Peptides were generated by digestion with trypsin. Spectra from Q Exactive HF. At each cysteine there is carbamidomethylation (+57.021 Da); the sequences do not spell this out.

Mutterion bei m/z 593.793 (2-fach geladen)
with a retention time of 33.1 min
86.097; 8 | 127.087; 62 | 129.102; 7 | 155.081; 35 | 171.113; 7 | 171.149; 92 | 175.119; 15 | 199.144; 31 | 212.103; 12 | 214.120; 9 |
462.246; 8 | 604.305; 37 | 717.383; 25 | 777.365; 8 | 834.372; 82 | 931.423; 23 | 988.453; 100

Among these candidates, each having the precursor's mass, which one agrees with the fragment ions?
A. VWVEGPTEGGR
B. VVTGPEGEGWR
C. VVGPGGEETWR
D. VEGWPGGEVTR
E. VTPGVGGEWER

(C)
Matched b and y ion counts: 1 for A, 3 for B, 7 for C, 1 for D and 1 for E.

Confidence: probable
Peak annotations: int GP-28 127.087, int GP 155.081, a2 171.149, y1 175.119, b2 199.144, int GPG 212.103, y3 462.246, y6 777.365, y7 834.372, y8 931.423, y9 988.453